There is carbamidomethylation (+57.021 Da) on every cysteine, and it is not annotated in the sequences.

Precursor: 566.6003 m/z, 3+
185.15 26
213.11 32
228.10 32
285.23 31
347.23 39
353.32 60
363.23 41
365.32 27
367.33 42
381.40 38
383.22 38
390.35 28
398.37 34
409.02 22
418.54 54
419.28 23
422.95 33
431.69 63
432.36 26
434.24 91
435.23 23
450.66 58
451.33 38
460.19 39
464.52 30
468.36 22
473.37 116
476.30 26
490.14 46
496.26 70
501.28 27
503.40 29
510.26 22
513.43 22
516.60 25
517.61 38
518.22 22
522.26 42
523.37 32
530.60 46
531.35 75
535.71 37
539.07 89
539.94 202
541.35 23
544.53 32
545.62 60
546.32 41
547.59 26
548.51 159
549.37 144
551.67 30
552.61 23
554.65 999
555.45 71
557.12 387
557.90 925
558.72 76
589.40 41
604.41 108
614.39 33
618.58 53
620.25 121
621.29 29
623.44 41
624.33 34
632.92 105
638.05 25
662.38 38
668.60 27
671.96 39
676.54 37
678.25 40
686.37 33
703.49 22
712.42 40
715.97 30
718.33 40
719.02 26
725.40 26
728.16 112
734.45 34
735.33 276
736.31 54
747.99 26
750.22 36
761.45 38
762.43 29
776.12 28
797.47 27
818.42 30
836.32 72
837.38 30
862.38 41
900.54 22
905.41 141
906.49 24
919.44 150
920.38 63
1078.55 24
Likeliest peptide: KGTVNNFTTDWSDGR
Confidence: 99%
Mods: none | Theoretical neutral mass: 1696.7805 Da | Precursor mass error: -0.8 ppm | Explained intensity: 21% | Bonds covered: 7 of 14 | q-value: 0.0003 | Neutral mass: 1696.779 Da | Order not fixed by the main ion series: K1-N6, D13-R15
Peak assignments:
y3 +DGR 347.23
y4 +S 434.24
y5 +W 620.25
y6 +D 735.33
y7 +T 836.32
b6 614.39
b7 +F 761.45
b8 +T 862.38
b10 +TD 1078.55
b10 2+ 539.94
b11 2+ +W 632.92
y8-H2O 919.44
b9-H2O 2+ 473.37
y4 isotope 435.23
y5 isotope 621.29
y6 isotope 736.31
y7 isotope 837.38
y8-H2O isotope 920.38

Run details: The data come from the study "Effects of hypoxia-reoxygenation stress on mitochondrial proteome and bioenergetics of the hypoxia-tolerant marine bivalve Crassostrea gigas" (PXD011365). Origin (species): Magallana gigas. Conditions of this sample: material: gill mitochondria; extract: phosphoprotein-enriched mitochondrial proteins. Proteins were digested with trypsin. MS2 fragmentation method: CID. Low-resolution MS/MS; allow 0.5 m/z on fragment masses.